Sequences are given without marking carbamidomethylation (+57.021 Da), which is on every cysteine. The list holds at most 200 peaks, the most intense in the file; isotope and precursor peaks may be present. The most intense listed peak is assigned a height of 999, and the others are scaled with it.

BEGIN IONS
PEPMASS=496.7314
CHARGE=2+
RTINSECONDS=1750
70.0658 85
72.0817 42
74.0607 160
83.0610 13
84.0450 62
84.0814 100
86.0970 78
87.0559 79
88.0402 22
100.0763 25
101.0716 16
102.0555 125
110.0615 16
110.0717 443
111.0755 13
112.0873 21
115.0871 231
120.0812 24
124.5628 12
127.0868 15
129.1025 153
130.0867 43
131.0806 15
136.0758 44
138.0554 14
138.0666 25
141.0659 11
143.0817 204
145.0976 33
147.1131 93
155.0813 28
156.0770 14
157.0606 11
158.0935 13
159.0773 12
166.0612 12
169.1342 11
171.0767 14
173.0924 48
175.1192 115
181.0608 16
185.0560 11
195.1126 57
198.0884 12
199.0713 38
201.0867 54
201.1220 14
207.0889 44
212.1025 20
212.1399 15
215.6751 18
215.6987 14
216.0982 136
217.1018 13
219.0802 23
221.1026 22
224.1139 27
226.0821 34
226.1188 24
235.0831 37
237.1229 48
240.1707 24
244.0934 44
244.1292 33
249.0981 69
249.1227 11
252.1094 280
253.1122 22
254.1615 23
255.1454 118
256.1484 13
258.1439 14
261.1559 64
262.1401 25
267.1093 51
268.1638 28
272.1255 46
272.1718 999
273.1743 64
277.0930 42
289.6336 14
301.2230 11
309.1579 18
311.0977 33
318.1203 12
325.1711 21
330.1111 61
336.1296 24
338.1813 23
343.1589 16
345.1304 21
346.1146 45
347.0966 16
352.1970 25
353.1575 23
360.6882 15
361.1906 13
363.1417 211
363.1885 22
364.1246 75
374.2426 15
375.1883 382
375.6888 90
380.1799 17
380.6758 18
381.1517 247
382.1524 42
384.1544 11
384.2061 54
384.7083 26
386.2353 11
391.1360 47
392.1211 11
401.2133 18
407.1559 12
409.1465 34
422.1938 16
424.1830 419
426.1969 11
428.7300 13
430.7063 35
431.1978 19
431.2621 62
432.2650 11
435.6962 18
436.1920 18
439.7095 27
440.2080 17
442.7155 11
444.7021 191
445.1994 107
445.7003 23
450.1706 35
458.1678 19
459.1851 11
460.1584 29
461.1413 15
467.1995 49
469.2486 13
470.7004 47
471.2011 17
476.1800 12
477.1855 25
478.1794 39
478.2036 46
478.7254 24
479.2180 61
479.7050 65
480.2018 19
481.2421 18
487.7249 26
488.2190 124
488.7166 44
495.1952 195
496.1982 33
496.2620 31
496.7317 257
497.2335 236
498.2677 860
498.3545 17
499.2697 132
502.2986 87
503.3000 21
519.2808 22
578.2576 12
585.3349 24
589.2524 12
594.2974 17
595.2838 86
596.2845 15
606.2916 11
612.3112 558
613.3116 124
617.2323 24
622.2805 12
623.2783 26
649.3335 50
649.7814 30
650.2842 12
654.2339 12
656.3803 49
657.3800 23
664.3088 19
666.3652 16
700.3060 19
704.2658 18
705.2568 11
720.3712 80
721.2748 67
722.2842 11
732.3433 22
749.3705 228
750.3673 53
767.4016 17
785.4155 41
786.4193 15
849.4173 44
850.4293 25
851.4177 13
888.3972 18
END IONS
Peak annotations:
ion	m/z
y2	272.1718
y5	612.3112
Imm-H	110.0717
y6 2+	375.1883
internal HN	252.1094
prec 2+	496.7317
b3	381.1517
prec 2+ M+1	497.2335
y6	749.3705
b3-H2O	363.1417
a2	216.0982
Imm-E	102.0555
prec-NH3 2+	488.2190
y5 M+1	613.3116
y2-NH3	255.1454
y1	175.1192
y6 2+ M+1	375.6888
y5-NH3	595.2838
Imm-P	70.0658
a1	87.0559
b3-NH3	364.1246
internal EH-H2O	249.0981
y2 M+1	273.1743
Imm-E-H2O	84.0450
y6 M+1	750.3673
internal EH	267.1093
internal EHNP	478.2036
b2	244.0934
prec-NH3 2+ M+1	488.7166
b3 M+1	382.1524
y7-H2O 2+	430.7063
b2-H2O	226.0821
y7 2+	439.7095
internal HN-CO	224.1139
prec-H2O 2+	487.7249
b4-H2O	477.1855
y2-H2O	254.1615
a3	353.1575
internal HN M+1	253.1122
y6-NH3	732.3433
Imm-R-NH3	112.0873
internal NP	212.1025
y7-NH3 2+	431.1978
y3	401.2133
y4-NH3	481.2421
b6-NH3	704.2658
y7 2+ M+1	440.2080
y5-H2O	594.2974
y5-NH3 M+1	596.2845
a2 M+1	217.1018
y2-NH3 M+1	256.1484
y1-NH3	158.0935
Imm-H M+1	111.0755
Peptide candidates:
  NEHNPEPR (almost certain, 98%)
Chemical formula: C40H61N15O15
Bonds covered: 6 of 7
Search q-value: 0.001
Taxon: Segatella baroniae
Neutral mass: 991.448 Da
Cleavage: one end was not made by the enzyme
Order not fixed by the main ion series: N4-P5

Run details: Source organism: Segatella baroniae B14. Protein extraction, SDS-PAGE, in-gel tryptic digest, STAGE tips; nano-LC (C18, 110 min gradient) on Q Exactive HF-X, label-free quantification with MaxQuant. Experimental condition: strain: B14; material: cells; medium: M2-B. Proteins were subjected to digestion with trypsin. MS2 fragmentation method: HCD.